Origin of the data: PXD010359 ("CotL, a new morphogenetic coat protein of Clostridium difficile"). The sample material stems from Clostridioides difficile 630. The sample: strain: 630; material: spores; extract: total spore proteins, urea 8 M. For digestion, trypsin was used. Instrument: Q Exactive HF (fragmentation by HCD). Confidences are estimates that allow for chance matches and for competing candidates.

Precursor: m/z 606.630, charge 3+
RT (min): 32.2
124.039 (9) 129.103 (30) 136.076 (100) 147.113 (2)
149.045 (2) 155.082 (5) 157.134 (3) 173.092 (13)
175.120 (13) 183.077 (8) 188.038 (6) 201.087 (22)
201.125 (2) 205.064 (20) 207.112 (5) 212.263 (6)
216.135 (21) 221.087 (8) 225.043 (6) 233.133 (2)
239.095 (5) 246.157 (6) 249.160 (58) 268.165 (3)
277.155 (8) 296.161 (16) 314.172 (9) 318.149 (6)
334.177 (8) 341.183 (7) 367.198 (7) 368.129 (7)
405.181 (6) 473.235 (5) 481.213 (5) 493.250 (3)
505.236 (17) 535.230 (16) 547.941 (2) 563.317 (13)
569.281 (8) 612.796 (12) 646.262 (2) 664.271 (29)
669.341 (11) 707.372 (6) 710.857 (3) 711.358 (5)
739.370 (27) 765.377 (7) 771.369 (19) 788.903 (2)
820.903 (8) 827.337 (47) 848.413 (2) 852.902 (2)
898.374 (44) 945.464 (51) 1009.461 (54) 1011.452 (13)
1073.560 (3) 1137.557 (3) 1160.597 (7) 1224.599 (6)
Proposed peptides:
- LYGM(ox)ISKPM(ox)SDTSTVR: 0.99
Modified residues: oxidation on M4 and oxidation on M9
Matched intensity: 54%
Source protein: Peroxiredoxin (cotE, Q18BV5)
Neutral mass: 1816.868 Da
Peak labels: Y immonium = 136.076; a2 = 249.160; y9 = 1009.461; y9-CH4SO = 945.464; y14-CH4SO++ = 739.370; y14++ = 771.369; y9++ = 505.236; y5 = 563.317; y1 = 175.120; y11++ = 612.796; y12++ = 669.341; y15-CH4SO++ = 820.903; y10++ = 569.281; b2 = 277.155; b3 = 334.177; internal-YGM(ox) = 368.129; y7 = 765.377; y11-CH4SO = 1160.597; y11 = 1224.599; internal-GM(ox)IS = 405.181; internal-GM(ox)I = 318.149; y9-CH4SO++ = 473.235; b4 = 481.213; y10-CH4SO = 1073.560; y10 = 1137.557; y15++ = 852.902; y8-CH4SO = 848.413